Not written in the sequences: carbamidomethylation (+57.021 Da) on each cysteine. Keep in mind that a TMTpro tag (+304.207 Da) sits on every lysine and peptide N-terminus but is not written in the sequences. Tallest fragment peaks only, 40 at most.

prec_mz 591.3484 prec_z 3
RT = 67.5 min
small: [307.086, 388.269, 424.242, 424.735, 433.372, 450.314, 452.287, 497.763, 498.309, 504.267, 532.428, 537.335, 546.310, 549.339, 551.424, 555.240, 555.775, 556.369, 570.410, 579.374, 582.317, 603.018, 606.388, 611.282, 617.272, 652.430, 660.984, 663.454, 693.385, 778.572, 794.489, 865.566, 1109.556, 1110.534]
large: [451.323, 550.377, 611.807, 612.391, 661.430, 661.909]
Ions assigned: 451.323 -> y1 +K, 550.377 -> y2 +V, 663.454 -> y3 +L, 606.388 -> b3 +TTV, 693.385 -> b4 +S, 794.489 -> b5 +T, 1109.556 -> b8 +AED
Matches:
1. TTVSTAEDLVK, almost certain
Modified residues: only the fixed ones | Formula: C65[13C]14H136N14[15N]4O26 | Monoisotopic mass: 1771.0224 Da | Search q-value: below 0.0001 | Protein: serine-type D-Ala-D-Ala carboxypeptidase (KY5_3489c, A0A291QAI1) | Position in protein: 777-787 | Observed mass: 1771.023 Da

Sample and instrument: The origin of the sample is Streptomyces formicae. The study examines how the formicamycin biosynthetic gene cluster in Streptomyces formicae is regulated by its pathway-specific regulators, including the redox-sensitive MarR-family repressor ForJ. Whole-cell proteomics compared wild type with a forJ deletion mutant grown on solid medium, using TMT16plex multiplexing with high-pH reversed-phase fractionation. The sample: material: whole-cell biomass; medium: SFM agar; time: 5 days growth. The digestion used trypsin. Instrument used: Orbitrap Eclipse. Fragmentation used: CID.